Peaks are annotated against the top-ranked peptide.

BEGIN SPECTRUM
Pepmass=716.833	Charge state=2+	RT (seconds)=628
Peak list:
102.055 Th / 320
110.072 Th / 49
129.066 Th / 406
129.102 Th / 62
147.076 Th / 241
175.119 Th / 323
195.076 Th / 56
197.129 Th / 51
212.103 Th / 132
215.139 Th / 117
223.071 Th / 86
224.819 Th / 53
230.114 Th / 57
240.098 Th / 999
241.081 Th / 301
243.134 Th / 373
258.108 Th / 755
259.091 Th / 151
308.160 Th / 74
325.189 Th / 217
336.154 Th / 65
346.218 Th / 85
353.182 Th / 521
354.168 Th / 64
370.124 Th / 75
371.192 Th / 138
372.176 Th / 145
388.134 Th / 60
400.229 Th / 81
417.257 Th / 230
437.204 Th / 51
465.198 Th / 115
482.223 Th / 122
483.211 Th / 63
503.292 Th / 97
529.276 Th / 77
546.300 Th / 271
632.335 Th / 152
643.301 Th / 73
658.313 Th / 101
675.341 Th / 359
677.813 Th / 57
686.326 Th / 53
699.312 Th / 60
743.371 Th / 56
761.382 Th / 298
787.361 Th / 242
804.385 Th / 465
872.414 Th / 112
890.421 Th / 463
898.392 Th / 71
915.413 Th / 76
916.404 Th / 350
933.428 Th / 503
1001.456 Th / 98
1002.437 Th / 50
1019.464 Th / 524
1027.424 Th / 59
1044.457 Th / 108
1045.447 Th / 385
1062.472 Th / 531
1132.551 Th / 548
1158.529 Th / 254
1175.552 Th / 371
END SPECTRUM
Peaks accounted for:
* 175.12 = y1 +R
* 346.22 = y2 +K(carb)
* 417.26 = y3 +A
* 546.30 = y4 +E
* 675.34 = y5 +E
* 804.39 = y6 +E
* 933.43 = y7 +E
* 1062.47 = y8 +E
* 1175.55 = y9 +L
* 258.11 = b2 +EQ
* 371.19 = b3 +L
* 400.23 = y3-NH3
* 529.28 = y4-NH3
* 658.31 = y5-NH3
* 787.36 = y6-NH3
* 915.41 = y7-H2O
* 916.40 = y7-NH3
* 1044.46 = y8-H2O
* 1045.45 = y8-NH3
* 1158.53 = y9-NH3
* 643.30 = y10-H2O 2+
* 240.10 = b2-H2O
* 241.08 = b2-NH3
* 353.18 = b3-H2O
* 354.17 = b3-NH3
* 482.22 = b4-H2O
* 483.21 = b4-NH3
* 102.06 = a1
* 230.11 = a2
* 215.14 = int. LE-CO
* 243.13 = int. LE
* 259.09 = int. EE
* 370.12 = int. EEE-H2O
* 372.18 = int. LEE
* 388.13 = int. EEE
Top candidate: EQLEEEEEAK(carb)R - 90%
Chemical formula: C57H93N17O26 | Monoisotopic mass: 1431.6478 Da | Intensity explained: 68% | Bond coverage: 9 of 10 | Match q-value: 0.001 | Measured neutral mass: 1431.651 Da

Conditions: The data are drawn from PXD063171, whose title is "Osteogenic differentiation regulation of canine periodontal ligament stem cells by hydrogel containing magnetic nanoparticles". Organism of origin: Canis lupus lupus. The study tests whether an injectable silk fibroin hydrogel containing magnetic nanohydroxyapatite and/or osteogenic growth peptide promotes osteogenic differentiation of canine periodontal ligament stem cells. Proteomics of cells cultured with the different hydrogel formulations was used to identify the signalling pathways involved. Conditions of this sample: material: periodontal ligament stem cells. Cleavage enzyme: trypsin. Acquired on Q Exactive.